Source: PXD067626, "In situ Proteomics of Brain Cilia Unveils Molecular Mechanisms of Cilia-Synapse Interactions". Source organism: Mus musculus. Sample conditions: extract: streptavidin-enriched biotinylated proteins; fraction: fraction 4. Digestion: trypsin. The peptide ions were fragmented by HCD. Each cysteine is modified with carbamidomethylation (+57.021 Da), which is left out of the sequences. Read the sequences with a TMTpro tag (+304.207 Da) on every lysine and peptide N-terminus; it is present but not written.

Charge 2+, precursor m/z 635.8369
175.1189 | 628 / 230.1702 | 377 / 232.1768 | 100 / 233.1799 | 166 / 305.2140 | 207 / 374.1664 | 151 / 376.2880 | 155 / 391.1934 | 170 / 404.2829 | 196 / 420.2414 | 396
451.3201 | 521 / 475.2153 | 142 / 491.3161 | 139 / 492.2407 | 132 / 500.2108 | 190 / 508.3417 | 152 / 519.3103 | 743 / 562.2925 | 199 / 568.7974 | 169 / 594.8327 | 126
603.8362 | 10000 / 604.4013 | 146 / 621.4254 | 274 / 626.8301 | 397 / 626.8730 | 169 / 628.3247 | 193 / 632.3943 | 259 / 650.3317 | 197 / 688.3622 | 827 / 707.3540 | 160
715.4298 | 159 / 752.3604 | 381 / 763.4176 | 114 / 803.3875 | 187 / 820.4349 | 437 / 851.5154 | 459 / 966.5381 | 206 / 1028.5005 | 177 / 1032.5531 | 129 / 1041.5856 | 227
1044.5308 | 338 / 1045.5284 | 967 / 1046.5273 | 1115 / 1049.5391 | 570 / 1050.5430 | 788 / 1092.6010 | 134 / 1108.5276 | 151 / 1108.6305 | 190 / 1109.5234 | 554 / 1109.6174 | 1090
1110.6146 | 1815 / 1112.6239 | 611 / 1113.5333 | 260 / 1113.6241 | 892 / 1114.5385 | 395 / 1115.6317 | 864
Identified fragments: 603.84 precursor-CH4SO++, 688.36 y_6-CH4SO, 519.31 b_2, 175.12 y_1, 626.83 precursor-H2O++, 752.36 y_6, 632.39 b_3, 305.21 intact tag, 404.28 b_1, 803.39 y_7-CH4SO, 391.19 y_3, 715.43 b_4-CH4SO, 376.29 a_1, 374.17 y_3-NH3, 604.40 a_3, 475.22 y_4-NH3, 491.32 a_2, 492.24 y_4, 1032.55 b_7-CH4SO
Hits:
#1 VDLM(ox)TSER (high, 90%)
Molecular formula: C46[13C]7H92N12[15N]2O19S
Monoisotopic mass: 1269.6559 Da
Error: +2.6 ppm
Matched intensity: 49%
Cleavages seen: 6 of 7
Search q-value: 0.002
Taxon: Mus musculus
Order not fixed by the main ion series: S6-E7